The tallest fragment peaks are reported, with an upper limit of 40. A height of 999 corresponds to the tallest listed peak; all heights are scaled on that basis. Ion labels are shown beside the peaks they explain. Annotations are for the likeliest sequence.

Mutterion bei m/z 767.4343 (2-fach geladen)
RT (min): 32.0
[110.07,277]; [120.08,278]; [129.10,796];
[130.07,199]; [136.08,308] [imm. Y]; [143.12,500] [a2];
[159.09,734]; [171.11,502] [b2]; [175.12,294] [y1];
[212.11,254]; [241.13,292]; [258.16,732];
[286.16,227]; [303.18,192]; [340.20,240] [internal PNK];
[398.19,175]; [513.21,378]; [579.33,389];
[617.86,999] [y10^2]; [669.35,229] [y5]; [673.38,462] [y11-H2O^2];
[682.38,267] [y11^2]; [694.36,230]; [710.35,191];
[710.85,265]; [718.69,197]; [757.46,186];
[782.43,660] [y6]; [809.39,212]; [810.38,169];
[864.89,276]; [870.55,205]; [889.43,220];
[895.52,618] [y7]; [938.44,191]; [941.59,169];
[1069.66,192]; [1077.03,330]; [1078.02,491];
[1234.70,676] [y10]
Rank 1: AVEPNKIIYSMIR [very high]
Modified residues: none
Formula: C69H116N18O19S
Monoisotopic mass: 1532.8385 Da
Error: +10.1 ppm
Intensity explained: 41%
Cleavages seen: 6 of 12
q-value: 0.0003
Protein match: Energy-dependent translational throttle protein EttA (ettA, A0A4P6I299)
Protein positions: 2-14
Neutral mass: 1532.854 Da
Residues whose order the peaks leave open: A1-V2, P4-K6, Y9-I12

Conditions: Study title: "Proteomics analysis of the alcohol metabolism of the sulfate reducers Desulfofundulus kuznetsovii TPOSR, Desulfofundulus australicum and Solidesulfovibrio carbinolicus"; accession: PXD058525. Experimental condition: material: cells; genotype: wild type; treatment: electron donor: methanol; dose: 20 mM; medium: sulfate basal medium with cobalt and vitamin B12; time: mid-exponential phase. Proteins were subjected to digestion with trypsin. Instrument: Orbitrap Exploris 480, HCD.